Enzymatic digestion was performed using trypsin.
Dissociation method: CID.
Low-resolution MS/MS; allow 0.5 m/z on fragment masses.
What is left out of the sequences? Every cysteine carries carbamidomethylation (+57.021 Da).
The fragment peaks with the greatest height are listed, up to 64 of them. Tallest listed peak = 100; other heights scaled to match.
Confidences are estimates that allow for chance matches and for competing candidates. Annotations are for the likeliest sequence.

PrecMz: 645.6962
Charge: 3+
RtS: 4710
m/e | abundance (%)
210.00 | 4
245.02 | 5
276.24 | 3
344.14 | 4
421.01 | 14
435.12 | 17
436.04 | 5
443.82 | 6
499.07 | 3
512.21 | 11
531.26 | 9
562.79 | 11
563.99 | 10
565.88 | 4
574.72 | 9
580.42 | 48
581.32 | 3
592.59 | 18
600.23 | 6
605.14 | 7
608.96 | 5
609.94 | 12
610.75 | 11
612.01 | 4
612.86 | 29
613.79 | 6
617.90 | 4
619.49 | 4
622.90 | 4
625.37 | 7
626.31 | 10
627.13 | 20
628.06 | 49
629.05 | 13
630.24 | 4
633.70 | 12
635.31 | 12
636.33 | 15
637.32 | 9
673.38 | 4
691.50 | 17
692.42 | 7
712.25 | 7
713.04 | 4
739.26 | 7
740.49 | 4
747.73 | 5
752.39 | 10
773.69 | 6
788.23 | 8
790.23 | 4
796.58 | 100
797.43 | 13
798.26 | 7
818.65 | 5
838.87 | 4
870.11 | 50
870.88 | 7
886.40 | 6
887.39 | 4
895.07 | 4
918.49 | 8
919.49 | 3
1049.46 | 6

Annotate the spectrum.
796.58 (y(14)++), 870.11 (y(15)++), 580.42 (y(15)+++), 612.86 (y(16)+++), 592.59 (y(10)++), 691.50 (y(12)++), 512.21 (y(4)), 752.39 (b(7)), 918.49 (y(16)++ or b(9)-H2O), 625.37 (y(5)), 1049.46 (b(10)), 886.40 (y(7)), 344.14 (b(3)), 887.39 (y(7) isotope), 895.07 (b(16)++)

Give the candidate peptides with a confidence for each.
VPFPLPTPSIFNLDHIK (firm)

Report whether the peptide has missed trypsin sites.
No.

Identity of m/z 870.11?
The ion y(15)++ accounts for m/z 870.11: the last 15 residues (FPLPTPSIFNLDHIK), charge 2+.